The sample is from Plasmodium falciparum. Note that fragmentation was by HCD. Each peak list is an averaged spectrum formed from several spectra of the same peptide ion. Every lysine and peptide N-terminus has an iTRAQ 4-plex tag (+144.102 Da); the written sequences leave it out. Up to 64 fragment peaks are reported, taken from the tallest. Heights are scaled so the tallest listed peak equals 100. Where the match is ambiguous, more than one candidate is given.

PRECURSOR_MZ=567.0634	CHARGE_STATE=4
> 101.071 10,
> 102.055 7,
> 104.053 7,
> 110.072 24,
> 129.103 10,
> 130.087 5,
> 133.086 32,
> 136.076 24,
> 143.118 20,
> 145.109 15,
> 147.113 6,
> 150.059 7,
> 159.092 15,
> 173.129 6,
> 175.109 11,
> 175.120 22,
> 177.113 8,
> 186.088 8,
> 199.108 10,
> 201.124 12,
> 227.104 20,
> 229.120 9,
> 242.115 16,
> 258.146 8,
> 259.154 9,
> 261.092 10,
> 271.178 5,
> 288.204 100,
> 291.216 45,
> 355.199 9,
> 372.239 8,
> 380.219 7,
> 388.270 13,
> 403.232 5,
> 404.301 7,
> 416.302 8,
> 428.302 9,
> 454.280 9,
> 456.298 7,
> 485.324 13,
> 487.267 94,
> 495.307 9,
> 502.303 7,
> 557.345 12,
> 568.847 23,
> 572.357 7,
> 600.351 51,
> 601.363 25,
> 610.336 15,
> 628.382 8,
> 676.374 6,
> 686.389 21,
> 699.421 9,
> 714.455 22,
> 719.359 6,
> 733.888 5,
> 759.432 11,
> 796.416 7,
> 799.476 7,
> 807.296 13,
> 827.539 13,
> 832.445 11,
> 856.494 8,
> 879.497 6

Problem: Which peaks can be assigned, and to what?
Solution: y(1) = 175.120; y(2) = 288.204; y(3) = 403.232; y(4) = 502.303; y(6) = 714.455; y(7) = 827.539; y(12)^2 = 676.374; b(1) = 259.154; b(2) = 372.239; b(3) = 487.267; b(4) = 600.351; b(5) = 699.421; y(2)-NH3 = 271.178; a(4) = 572.357; int. VT-CO = 173.129; int. VT = 201.124; int. LD = 229.120; imm(H) = 110.072; intact tag = 145.109; b(4) isotope = 601.363

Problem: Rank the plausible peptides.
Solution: NLDLVTNGTDNHLIVVDLR - almost certain

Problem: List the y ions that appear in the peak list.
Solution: y1, y2, y3, y4, y6, y7 and y12.

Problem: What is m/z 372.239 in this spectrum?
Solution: That peak, m/z 372.239, is b(2): the first 2 residues (NL), charge 1+.

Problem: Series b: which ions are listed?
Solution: b1, b2, b3, b4 and b5.

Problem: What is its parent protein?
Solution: Serine hydroxymethyltransferase (SHMT, Q8I566), residues 315 to 333.